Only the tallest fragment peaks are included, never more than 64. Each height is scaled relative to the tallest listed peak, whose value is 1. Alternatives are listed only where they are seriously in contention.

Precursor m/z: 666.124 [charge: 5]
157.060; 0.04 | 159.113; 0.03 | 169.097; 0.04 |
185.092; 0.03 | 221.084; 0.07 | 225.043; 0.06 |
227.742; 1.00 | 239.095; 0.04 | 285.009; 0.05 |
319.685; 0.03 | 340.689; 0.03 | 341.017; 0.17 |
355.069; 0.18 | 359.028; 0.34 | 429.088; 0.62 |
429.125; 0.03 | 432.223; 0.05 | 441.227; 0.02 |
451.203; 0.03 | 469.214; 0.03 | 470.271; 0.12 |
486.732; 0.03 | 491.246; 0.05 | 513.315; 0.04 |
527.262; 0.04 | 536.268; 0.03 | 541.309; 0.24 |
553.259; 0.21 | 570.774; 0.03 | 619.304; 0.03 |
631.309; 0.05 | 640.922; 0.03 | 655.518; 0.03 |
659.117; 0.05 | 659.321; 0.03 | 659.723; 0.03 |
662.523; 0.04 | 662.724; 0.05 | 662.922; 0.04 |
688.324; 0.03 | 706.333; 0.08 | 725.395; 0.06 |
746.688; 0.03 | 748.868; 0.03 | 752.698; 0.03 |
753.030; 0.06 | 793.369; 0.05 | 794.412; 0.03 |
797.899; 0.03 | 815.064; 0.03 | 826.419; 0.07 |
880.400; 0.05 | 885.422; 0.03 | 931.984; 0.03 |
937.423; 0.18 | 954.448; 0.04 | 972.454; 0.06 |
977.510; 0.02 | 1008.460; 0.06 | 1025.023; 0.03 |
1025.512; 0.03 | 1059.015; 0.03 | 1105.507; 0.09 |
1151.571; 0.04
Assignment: RLAEAPSC(+57.02)SVSISHVGPIADSSPAGSSSQSQEK, probability 0.99
Modified residues: carbamidomethylation on C8 | Chemical formula: C136H224N42O53S | Calculated mass: 3325.5845 Da | Share of listed intensity explained: 38% | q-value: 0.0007 | Precursor neutral mass: 3325.584 Da | Stretches of unproven order: R1-E4, S11-V15, P17-S22, S30-K33
Assigned peaks: 491.246 = y4; 619.304 = y5; 706.333 = y6; 793.369 = y7; 880.400 = y8; 937.423 = y9; 469.214 = y9^2; 1008.460 = y10; 1105.507 = y11; 553.259 = y11^2; 752.698 = y23^3; 470.271 = b4; 541.309 = b5; 319.685 = b6^2; 725.395 = b7; 885.422 = b8; 972.454 = b9; 486.732 = b9^2; 536.268 = b10^2; 797.899 = b15^2; 826.419 = b16^2; 688.324 = y6-H2O; 954.448 = b9-H2O; 527.262 = b10-H2O^2; 570.774 = b11-H2O^2; 1059.015 = b21-H2O^2; 1151.571 = b23-NH3^2; 513.315 = a5; 662.523 = precursor-H2O^5; 662.724 = precursor-NH3^5; 662.922 = precursor-NH3^5 isotope; 753.030 = y23^3 isotope

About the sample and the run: Proteins were subjected to digestion with trypsin. Fragmentation by HCD.